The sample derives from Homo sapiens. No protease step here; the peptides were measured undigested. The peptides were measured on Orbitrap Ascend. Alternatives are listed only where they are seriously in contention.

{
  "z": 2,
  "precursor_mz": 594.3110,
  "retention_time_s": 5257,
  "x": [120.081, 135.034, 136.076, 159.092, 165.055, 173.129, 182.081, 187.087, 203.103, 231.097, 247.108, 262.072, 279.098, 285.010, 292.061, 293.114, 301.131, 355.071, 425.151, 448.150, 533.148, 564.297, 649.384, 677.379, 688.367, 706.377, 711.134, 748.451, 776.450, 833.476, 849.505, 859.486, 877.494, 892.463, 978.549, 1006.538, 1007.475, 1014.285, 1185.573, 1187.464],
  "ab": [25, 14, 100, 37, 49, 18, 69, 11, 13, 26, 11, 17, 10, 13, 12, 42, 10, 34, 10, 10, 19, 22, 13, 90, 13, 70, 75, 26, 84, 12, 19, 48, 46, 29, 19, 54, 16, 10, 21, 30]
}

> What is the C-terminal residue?
Tyrosine, written Y.

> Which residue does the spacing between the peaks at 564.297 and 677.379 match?
The observed gap, 113.082, agrees with the residue mass of leucine or isoleucine (L/I), 113.084.

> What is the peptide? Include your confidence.
1. RMIYLVTEY 0.99

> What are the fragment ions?
Y immonium (136.076) | y1 (182.081) | int TE-CO (203.103) | int TE (231.097) | y2-H2O (293.114) | b4 (564.297) | a5 (649.384) | b5 (677.379) | a6 (748.451) | b6 (776.450) | a7 (849.505) | b7-H2O (859.486) | b7 (877.494) | a8 (978.549) | b8 (1006.538)

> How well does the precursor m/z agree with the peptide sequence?
Theoretical m/z = 594.3101, thus error = +1.5 ppm.

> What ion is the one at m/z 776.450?
m/z 776.450, ion b6, the first 6 residues (RMIYLV), charge 1+.